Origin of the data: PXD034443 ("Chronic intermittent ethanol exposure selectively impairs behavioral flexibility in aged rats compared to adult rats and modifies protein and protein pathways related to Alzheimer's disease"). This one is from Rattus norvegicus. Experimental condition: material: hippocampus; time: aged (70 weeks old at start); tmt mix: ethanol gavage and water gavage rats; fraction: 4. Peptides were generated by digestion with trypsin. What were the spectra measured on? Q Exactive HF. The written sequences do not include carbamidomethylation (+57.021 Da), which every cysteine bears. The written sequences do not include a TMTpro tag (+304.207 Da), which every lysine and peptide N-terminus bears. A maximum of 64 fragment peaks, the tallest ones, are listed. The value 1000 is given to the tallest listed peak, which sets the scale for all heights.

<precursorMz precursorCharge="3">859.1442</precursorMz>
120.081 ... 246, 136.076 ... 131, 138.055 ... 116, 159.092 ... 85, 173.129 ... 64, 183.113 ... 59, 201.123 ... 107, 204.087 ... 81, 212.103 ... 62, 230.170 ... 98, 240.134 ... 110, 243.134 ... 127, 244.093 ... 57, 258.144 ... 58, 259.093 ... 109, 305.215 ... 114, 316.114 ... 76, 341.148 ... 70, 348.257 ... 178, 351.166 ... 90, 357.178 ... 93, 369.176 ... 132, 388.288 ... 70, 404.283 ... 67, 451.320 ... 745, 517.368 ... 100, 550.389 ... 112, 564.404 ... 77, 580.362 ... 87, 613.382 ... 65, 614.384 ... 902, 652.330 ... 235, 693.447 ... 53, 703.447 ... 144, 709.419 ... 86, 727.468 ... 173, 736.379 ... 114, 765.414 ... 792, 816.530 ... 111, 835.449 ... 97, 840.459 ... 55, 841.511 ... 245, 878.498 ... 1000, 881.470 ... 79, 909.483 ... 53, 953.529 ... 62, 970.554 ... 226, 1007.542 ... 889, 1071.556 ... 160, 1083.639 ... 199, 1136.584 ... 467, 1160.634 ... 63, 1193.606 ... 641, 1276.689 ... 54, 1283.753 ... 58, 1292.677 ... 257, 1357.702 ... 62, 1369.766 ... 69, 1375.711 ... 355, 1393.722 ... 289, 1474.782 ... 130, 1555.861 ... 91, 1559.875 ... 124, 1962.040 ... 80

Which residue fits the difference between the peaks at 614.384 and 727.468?
A gap of 113.084 fits leucine or isoleucine (L/I), residue mass 113.084.

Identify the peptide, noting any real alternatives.
1. MTDLLEEGVTVIENIYK, 0.99

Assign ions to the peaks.
878.498	b5
614.384	y2
1007.542	b6
765.414	b4
451.320	y1
1193.606	b8
1136.584	b7
1375.711	b10-H2O
1393.722	b10
1292.677	b9
841.511	y4
652.330	b3
970.554	y5
1083.639	y6
727.468	y3
136.076	imm(Y)
1474.782	b11-H2O
243.134	internal-LE
305.215	whole tag
240.134	internal-GVT-H2O
259.093	internal-EE
201.123	internal-VT
357.178	internal-IEN
1962.040	b15
316.114	internal-EEG
173.129	internal-VT-CO
953.529	y5-NH3
183.113	internal-VT-H2O
258.144	internal-GVT
1283.753	y8
244.093	internal-EN
840.459	y12-H2O++

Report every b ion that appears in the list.
b3, b4, b5, b6, b7, b8, b9, b10 and b15.